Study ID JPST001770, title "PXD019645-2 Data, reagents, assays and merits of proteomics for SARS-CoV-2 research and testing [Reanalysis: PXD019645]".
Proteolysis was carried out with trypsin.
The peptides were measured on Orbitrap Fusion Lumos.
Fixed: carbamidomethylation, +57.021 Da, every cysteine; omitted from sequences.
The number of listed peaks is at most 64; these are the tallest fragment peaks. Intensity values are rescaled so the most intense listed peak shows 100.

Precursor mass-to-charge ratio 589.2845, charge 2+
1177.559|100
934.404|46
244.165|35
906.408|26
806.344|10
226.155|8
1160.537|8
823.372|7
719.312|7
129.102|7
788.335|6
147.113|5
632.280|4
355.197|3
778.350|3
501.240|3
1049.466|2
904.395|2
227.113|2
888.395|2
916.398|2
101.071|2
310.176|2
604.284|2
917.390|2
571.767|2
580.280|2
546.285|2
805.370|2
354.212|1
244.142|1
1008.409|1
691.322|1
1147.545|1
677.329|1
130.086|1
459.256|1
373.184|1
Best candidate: SREQMSSQPK
ID confidence: 0.99
PTMs: none
Chemical formula: C46H80N16O18S
Calculated mass: 1176.5557 Da
Intensity explained: 90%
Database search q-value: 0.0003
Peak labels: 101.071 immonium Q; 129.102 y1-H2O; 130.086 y1-NH3; 147.113 y1; 226.155 y2-H2O; 227.113 b2-NH3; 244.142 b2; 244.165 y2; 354.212 y3-H2O; 355.197 y3-NH3; 373.184 b3; 459.256 y4; 501.240 b4; 546.285 y5; 580.280 precursor-H2O^2+; 604.284 a5; 632.280 b5; 677.329 y6; 691.322 a6; 719.312 b6; 778.350 a7; 788.335 b7-H2O; 806.344 b7; 906.408 a8; 916.398 b8-H2O; 934.404 b8; 1177.559 precursor